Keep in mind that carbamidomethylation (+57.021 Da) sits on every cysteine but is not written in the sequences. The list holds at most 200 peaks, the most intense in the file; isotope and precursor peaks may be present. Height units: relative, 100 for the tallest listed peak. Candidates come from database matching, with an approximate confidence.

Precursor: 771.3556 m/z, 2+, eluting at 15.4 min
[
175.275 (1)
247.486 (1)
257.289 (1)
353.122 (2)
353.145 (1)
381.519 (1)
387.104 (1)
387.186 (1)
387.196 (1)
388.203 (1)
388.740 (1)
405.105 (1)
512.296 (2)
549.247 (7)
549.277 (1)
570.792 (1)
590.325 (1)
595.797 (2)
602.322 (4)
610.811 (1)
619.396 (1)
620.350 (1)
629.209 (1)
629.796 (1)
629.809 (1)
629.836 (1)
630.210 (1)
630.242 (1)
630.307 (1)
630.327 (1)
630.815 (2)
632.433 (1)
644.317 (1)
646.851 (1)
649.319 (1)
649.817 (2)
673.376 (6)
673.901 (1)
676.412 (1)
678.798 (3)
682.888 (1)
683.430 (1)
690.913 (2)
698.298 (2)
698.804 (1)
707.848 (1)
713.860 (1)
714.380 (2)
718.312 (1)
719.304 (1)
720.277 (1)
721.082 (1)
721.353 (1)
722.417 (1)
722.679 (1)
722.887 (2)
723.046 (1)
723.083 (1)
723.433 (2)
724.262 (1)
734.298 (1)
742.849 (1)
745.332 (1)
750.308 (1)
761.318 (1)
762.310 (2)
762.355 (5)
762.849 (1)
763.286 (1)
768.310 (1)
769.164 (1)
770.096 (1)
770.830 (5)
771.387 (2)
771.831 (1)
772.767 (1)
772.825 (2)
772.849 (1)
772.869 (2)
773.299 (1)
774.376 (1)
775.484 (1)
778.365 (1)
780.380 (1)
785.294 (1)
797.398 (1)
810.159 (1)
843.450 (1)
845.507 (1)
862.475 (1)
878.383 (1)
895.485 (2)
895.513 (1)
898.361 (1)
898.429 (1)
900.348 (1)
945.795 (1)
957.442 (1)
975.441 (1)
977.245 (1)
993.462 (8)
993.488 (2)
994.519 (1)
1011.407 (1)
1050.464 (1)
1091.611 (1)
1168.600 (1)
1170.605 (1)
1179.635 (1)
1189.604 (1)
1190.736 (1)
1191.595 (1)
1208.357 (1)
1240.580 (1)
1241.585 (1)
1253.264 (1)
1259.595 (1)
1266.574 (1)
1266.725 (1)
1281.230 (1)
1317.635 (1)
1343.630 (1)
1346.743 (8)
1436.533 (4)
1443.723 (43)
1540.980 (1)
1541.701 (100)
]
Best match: GKS[+79.9663]PVPKS[+79.9663]PVEEK
Assignment confidence: good
Backbone bonds with an ion: 7 of 12; Protein match: Neurofilament medium polypeptide (NEFM, P07197); Organism: Homo sapiens; Precursor neutral mass: 1540.697 Da; Stretches of unproven order: P4-V5, P6-K7, S8-E11
Labelled peaks:
b3 353.122
y3-H2O 387.186
b5 549.247
y11-H3PO4 2+ 629.809
b12-H3PO4 2+ 649.319
b7-H3PO4 676.412
y11 2+ 678.798
b12 2+ 698.298
b12 2+ M+1 698.804
y12 2+ 742.849
y6-H2O 750.308
p-H2O 2+ 762.355
p-H2O 2+ M+1 762.849
y6 768.310
y8-H3PO4 895.485
y8-H2O 975.441
y8 993.462
y10-H3PO4 1091.611
b11-H3PO4 1168.600
y10 1189.604
b11 1266.574
p 1541.701

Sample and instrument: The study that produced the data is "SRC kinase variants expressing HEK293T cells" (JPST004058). Origin (species): Homo sapiens. Experimental condition: strain: HEK293T; material: cell lysate; extract: TiO2 phosphopeptide enrichment. The sample was digested using trypsin.